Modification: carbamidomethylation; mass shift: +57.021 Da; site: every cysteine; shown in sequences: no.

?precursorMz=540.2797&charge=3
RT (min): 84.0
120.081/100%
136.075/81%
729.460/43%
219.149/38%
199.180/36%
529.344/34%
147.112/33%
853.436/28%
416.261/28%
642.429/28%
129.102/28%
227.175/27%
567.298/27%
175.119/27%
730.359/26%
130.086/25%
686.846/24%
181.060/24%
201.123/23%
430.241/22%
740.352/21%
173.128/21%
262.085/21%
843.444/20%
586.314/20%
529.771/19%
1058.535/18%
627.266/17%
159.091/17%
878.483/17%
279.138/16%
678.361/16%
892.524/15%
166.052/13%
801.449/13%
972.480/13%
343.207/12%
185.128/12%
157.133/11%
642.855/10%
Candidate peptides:
- VFWGNHSLETSTIK | very likely, 90%
PTMs: none; Intensity explained: 29%; Backbone bonds with an ion: 4 of 13
Ions assigned: 120.081 -> imm F; 129.102 -> y1-H2O; 130.086 -> y1-NH3; 147.112 -> y1; 159.091 -> imm W; 219.149 -> a2; 678.361 -> y6; 686.846 -> y12^2+; 878.483 -> y8

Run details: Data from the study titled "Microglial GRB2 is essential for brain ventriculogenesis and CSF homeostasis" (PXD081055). The sample analysed here came from Mus musculus. Sample conditions: material: whole brain; genotype: wild type (Grb2 fl/fl control). Proteins were subjected to digestion with trypsin. Mass spectrometer Q Exactive Plus, fragmentation HCD.